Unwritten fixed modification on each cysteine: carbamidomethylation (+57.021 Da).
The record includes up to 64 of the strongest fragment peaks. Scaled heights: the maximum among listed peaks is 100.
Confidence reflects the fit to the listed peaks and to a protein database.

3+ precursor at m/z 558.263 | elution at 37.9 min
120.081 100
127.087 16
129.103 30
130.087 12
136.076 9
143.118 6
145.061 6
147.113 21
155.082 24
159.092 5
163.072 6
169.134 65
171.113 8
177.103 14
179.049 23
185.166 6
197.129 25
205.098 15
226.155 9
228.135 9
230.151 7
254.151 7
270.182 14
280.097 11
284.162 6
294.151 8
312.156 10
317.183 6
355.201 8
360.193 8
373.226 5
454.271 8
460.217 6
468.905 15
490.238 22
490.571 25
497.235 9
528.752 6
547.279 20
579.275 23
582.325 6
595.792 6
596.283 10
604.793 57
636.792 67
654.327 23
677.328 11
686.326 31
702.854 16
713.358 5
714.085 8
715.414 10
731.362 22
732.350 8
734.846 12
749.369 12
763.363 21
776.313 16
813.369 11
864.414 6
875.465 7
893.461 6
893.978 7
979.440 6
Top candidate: FGPVDTSRPGMFSM(ox)K
Assignment confidence: fair
Alternative assignments: FGPVDTSRPGM(ox)FSMK (speculative)
Too few site-determining ions to place the modification firmly.
Protein match: Acyl-CoA-binding domain-containing protein 6 (ACBP6, P57752) | Position in protein: 38-52
Ion assignments (first sequence):
mz,ion
147.113,y_1
294.151,y_2
813.369,y_7
528.752,y_9 2+
579.275,y_10 2+
636.792,y_11 2+
686.326,y_12 2+
734.846,y_13 2+
490.238,y_13 3+
763.363,y_14 2+
205.098,b_2
129.103,y_1-H2O
130.087,y_1-NH3
230.151,y_2-CH4SO
317.183,y_3-CH4SO
749.369,y_7-CH4SO
547.279,y_10-CH4SO 2+
604.793,y_11-CH4SO 2+
654.327,y_12-CH4SO 2+
677.328,y_12-H2O 2+
702.854,y_13-CH4SO 2+
731.362,y_14-CH4SO 2+
177.103,a_2
254.151,int. GPV
312.156,int. PVD
460.217,int. DTSR
120.081,Imm-F
490.571,y_13 3+ iso1

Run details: Apoplastic fluid or o-chlorophenol-extracted culture medium proteins (or gel pieces) reduced with TCEP, alkylated, Lys-C/trypsin digested, C18 desalted; flagellin digests extracted without trypsin. Nano-LC C18, Q Exactive DDA, HCD top10. The sample: organism: Arabidopsis thaliana; strain: Columbia; material: submerged culture medium; genotype: wild type; medium: B5 liquid medium with 1% sucrose; extract: Lys-C/trypsin digest. The proteins underwent trypsin digestion. Fragment spectra were generated by HCD and measured on Q Exactive.